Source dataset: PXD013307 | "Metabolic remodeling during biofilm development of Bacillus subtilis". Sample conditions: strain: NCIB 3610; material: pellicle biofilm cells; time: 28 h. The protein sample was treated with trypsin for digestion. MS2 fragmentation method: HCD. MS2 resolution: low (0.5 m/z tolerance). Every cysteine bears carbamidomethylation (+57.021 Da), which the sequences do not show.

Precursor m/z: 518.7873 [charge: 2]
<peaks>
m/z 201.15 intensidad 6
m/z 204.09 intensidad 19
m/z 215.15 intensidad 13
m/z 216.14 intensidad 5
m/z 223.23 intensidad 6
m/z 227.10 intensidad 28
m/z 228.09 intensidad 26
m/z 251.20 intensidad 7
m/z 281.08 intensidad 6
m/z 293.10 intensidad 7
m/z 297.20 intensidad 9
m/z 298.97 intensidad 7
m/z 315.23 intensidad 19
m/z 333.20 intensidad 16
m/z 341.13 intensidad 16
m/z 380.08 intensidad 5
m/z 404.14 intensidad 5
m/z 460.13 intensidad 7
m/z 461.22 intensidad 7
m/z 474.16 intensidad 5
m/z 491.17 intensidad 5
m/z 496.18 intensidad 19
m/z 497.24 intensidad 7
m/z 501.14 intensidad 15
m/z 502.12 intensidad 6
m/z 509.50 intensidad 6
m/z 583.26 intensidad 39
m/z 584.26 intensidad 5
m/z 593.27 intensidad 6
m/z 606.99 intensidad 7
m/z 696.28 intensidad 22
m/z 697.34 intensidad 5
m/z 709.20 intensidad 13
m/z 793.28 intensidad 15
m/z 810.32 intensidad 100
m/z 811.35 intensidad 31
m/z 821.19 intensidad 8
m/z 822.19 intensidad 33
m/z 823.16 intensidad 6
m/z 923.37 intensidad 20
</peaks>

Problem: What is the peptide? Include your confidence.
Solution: {"IINLSYEGK": "99%"}

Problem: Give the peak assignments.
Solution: 204.09 (y2+) | 227.10 (b2+) | 333.20 (y3+) | 341.13 (b3+) | 496.18 (y4+) | 497.24 (y4+ 13C) | 583.26 (y5+) | 584.26 (y5+ 13C) | 696.28 (y6+) | 697.34 (y6+ 13C) | 793.28 (y7-NH3+) | 810.32 (y7+) | 811.35 (y7+ 13C) | 923.37 (y8+)

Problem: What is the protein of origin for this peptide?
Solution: Trifunctional nucleotide phosphoesterase protein YfkN (yfkN, O34313), residues 538 to 546.

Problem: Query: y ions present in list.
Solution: y2, y3, y4, y5, y6, y7 and y8.

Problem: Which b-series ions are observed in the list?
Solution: b2 and b3.

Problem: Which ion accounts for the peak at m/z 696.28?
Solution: The ion y6+ accounts for m/z 696.28: the last 6 residues (LSYEGK), charge 1+.